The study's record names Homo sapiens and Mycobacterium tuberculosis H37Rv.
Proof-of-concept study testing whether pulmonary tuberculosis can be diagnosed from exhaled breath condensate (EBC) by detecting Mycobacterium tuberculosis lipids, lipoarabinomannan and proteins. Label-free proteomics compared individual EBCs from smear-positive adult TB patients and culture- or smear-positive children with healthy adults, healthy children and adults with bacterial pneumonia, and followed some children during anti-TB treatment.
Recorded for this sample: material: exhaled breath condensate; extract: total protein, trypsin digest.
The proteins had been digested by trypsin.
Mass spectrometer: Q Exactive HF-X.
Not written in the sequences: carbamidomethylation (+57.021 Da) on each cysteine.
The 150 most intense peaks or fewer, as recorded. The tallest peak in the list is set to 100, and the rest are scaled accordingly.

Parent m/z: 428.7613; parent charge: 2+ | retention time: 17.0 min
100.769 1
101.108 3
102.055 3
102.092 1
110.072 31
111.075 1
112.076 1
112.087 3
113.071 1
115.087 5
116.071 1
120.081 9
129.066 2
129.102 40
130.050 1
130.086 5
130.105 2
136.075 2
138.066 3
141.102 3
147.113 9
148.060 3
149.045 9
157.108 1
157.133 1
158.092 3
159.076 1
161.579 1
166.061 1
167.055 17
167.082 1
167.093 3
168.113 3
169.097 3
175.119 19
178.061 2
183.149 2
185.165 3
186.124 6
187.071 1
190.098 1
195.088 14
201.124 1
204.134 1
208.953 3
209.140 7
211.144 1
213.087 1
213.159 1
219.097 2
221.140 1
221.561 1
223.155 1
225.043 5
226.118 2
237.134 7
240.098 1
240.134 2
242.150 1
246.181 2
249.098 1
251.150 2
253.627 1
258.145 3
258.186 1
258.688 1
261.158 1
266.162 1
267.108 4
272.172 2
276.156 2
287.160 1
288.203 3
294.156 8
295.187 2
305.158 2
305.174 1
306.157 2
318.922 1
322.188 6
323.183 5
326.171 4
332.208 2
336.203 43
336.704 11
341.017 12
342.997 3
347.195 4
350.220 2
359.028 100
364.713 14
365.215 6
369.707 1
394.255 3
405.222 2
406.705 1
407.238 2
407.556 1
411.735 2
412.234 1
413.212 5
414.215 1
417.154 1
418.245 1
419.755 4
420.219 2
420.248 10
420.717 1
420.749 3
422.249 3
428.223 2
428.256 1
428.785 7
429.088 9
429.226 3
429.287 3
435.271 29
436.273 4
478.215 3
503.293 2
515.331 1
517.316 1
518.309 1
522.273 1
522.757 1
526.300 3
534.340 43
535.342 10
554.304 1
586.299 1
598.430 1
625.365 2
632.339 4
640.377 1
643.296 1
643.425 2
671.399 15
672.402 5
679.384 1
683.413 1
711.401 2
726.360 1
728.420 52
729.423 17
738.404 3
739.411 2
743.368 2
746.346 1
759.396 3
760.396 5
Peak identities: 101.108 = a1, 110.072 = imm(H), 111.075 = imm(H) iso1, 112.087 = imm(R-NH3), 120.081 = imm(F), 157.108 = y1-H2O, 158.092 = y1-NH3, 167.093 = GH-CO internal, 168.113 = b2-H2O, 169.097 = b2-NH3, 175.119 = y1, 185.165 = VL-CO internal, 186.124 = b2, 195.088 = GH internal, 209.140 = HV-CO internal, 213.159 = VL internal, 237.134 = HV internal, 261.158 = LF internal, 294.156 = GHV internal, 295.187 = a3, 305.158 = y2-NH3, 305.174 = b3-H2O, 306.157 = b3-NH3, 322.188 = y2, 323.183 = b3, 336.203 = y5²⁺, 336.704 = y5²⁺ iso1, 350.220 = HVL internal, 364.713 = y6²⁺, 365.215 = y6²⁺ iso1, 394.255 = a4, 405.222 = b4-NH3, 407.238 = GHVL internal, 418.245 = y3-NH3, 419.755 = precursor-H2O²⁺, 420.248 = precursor-NH3²⁺, 420.749 = precursor-NH3²⁺ iso1, 422.249 = b4, 435.271 = y3, 436.273 = y3 iso1, 518.309 = b5-NH3, 534.340 = y4, 535.342 = y4 iso1, 671.399 = y5, 672.402 = y5 iso1, 711.401 = y6-NH3, 728.420 = y6, 729.423 = y6 iso1
Candidate: KGHVLFR (prob. 0.99)
Formula: C40H65N13O8; Theoretical neutral mass: 855.5079 Da; Cleavages seen: 6 of 6; Protein match: Inter-alpha-trypsin inhibitor heavy chain H1 (ITIH1, P19827); Residues: 229-235